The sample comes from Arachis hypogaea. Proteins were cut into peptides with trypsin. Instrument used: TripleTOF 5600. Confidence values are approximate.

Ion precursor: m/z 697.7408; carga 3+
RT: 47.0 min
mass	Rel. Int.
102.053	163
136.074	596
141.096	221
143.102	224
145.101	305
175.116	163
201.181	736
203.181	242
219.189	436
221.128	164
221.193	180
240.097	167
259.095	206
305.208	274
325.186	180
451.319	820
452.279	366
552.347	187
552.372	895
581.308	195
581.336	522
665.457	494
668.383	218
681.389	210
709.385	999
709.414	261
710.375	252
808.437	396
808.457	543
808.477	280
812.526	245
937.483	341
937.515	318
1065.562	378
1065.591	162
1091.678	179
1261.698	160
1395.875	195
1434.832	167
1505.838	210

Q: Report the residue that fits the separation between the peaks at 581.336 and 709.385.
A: The step is 128.049; glutamine (Q) has residue mass 128.059 and matches it.

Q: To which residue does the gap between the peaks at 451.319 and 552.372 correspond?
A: A gap of 101.053 fits threonine (T), residue mass 101.048.

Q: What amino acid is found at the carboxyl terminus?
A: Lysine, i.e. K.

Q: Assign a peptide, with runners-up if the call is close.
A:
  [+304.2054]-FEQVEQLTFLTK[+304.2054] (prob. 99%)

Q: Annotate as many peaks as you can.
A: y1 +K[+304.2054] (451.319), y2 +T (552.372), y3 +L (665.457), y4 +F (812.526), b1 +[+304.2054]-F (452.279), b2 +E (581.336), b3 +Q (709.385), b4 +V (808.457), b5 +E (937.483), b6 +Q (1065.562), b8-H2O (1261.698), a3 (681.389)